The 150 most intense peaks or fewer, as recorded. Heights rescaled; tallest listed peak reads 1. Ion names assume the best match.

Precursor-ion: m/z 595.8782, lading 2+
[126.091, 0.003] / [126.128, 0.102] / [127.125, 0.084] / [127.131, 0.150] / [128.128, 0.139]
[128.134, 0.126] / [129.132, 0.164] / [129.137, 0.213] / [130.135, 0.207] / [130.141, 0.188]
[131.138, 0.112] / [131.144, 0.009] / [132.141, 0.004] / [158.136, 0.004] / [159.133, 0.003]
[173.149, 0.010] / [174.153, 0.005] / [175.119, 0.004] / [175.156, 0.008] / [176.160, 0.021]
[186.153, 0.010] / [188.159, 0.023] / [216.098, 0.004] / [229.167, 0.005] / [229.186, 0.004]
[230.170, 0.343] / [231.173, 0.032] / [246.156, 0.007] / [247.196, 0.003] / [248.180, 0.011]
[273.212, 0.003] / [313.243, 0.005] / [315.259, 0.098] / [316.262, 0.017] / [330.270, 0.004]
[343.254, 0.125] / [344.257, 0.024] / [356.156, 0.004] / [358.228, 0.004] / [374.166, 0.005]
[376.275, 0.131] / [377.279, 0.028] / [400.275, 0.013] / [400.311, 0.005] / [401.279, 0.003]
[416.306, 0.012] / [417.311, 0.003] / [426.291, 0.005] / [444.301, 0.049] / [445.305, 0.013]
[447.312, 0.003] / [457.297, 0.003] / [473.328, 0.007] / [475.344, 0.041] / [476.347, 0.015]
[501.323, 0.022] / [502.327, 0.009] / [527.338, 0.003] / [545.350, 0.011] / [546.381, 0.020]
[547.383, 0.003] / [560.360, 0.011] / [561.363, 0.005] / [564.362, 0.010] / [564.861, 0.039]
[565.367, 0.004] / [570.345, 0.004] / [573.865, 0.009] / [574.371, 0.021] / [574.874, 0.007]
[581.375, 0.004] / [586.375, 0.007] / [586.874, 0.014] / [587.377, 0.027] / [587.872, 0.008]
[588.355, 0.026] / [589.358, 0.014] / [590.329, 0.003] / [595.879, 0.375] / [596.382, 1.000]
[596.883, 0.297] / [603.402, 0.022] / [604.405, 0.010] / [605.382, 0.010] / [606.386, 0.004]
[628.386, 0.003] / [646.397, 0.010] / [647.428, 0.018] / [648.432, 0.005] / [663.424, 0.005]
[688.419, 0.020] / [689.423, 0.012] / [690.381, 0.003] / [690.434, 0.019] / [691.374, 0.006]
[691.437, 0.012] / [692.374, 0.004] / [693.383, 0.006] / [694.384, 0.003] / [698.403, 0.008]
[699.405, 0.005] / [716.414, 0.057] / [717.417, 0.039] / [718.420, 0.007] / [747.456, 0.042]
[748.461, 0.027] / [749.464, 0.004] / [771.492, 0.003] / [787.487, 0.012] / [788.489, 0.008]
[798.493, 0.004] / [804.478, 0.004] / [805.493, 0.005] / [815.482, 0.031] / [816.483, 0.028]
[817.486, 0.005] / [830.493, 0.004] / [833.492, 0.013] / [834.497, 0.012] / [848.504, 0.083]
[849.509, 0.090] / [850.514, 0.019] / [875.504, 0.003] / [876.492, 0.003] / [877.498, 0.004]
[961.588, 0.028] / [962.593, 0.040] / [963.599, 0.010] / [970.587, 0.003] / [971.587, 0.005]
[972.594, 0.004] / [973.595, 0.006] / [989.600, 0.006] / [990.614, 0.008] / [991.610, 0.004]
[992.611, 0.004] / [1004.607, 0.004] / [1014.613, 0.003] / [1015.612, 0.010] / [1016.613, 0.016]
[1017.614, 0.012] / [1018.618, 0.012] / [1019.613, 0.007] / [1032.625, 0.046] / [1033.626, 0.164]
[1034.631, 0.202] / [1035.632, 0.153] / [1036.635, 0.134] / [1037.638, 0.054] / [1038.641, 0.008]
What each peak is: 376.275 y(1), 475.344 y(2), 603.402 y(3), 690.434 y(4), 747.456 y(5), 848.504 y(6), 343.254 b(1), 444.301 b(2), 501.323 b(3), 588.355 b(4), 716.414 b(5), 815.482 b(6), 586.375 y(3)-NH3, 830.493 y(6)-H2O, 426.291 b(2)-H2O, 570.345 b(4)-H2O, 698.403 b(5)-H2O, 315.259 a(1), 416.306 a(2), 473.328 a(3), 560.360 a(4), 688.419 a(5), 787.487 a(6), 586.874 precursor-H2O²⁺, 595.879 precursor²⁺, 374.166 int(TGSQ), 230.170 intact tag, 126.128 reporter ion, 127.125 reporter ion, 127.131 reporter ion, 128.128 reporter ion, 128.134 reporter ion, 129.132 reporter ion, 129.137 reporter ion, 130.135 reporter ion, 130.141 reporter ion, 131.138 reporter ion, 131.144 reporter ion, 132.141 reporter ion+i, 231.173 intact tag+i, 316.262 a(1)+i, 344.257 b(1)+i, 377.279 y(1)+i, 417.311 a(2)+i, 445.305 b(2)+i, 476.347 y(2)+i, 502.327 b(3)+i, 561.363 a(4)+i, 589.358 b(4)+i, 604.405 y(3)+i, 689.423 a(5)+i, 691.437 y(4)+i, 699.405 b(5)-H2O+i, 717.417 b(5)+i, 718.420 b(5)+2i, 748.461 y(5)+i, 749.464 y(5)+2i, 788.489 a(6)+i, 816.483 b(6)+i, 817.486 b(6)+2i, 849.509 y(6)+i, 850.514 y(6)+2i
Putative IDs:
  (tmt)-LTGSQVK(tmt) (prob. 0.99)
Modified residues: a TMT 6/10/11-plex tag on the N-terminus and a TMT 6/10/11-plex tag on K7; Monoisotopic mass: 1189.7436 Da; Error: -1.5 ppm; Precursor neutral mass: 1189.742 Da

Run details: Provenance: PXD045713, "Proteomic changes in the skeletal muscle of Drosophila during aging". The sample comes from Drosophila melanogaster. Sample conditions: run type: fraction series; strain: w1118; material: thorax (skeletal muscle), male; mixed conditions: age 1 week and 8 weeks; fraction: 1. Proteolysis: trypsin. These are HCD spectra acquired on Orbitrap Fusion.